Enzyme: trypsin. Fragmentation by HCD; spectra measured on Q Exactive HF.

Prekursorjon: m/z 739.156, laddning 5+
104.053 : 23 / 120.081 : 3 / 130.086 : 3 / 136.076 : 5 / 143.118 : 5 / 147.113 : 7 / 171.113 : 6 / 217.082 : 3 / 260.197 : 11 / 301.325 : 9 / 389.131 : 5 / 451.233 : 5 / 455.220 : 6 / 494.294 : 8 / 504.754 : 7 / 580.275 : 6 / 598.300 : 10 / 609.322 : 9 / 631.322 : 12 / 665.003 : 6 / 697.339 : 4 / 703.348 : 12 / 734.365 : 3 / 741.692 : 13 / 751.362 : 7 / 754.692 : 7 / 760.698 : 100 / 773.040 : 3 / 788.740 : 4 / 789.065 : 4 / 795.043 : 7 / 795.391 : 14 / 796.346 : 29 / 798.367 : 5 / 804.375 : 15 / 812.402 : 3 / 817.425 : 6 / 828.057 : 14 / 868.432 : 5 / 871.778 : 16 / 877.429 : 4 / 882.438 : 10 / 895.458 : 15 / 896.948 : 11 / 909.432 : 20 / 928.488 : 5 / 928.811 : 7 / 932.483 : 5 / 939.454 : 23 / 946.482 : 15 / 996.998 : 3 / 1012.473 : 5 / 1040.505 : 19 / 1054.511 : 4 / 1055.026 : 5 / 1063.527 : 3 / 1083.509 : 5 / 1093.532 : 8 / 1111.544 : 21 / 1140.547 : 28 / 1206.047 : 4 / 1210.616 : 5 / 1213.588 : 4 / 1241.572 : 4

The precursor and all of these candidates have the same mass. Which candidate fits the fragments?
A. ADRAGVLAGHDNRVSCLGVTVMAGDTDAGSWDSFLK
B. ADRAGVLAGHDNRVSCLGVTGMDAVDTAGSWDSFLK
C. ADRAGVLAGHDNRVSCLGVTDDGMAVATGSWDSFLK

(C)
b and y ions matched to peaks: 16 for A, 17 for B and 28 for C.

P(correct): 0.99
Fragment assignments: imm. M at 104.053; imm. F at 120.081; y1-NH3 at 130.086; int. LG-CO at 143.118; y1 at 147.113; int. LG at 171.113; int. TD at 217.082; y2 at 260.197; int. TDDG at 389.131; y4 at 494.294; b12-H2O^2 at 580.275; b18^3 at 598.300; y5 at 609.322; b19^3 at 631.322; b20^3 at 665.003; b21^3 at 703.348; b22^3 at 741.692; b23^3 at 760.698; y6 at 795.391; b24^3 at 804.375; b25^3 at 828.057; b17^2 at 868.432; y7 at 882.438; b18^2 at 896.948; y8 at 939.454; b19^2 at 946.482; b20^2 at 996.998; y9 at 1040.505; b21^2 at 1054.511; b11 at 1063.527; y32^3 at 1093.532; y10 at 1111.544; b23^2 at 1140.547; b24^2 at 1206.047; y11 at 1210.616; b25^2 at 1241.572
Likely interfering peptide: HEAIETDIVAYSGRVQAVDAVAAELAAEHYHDIK (5+, m/z 739.17): b4 at 451.233; b7 at 796.346; y6 at 812.402; b8 at 909.432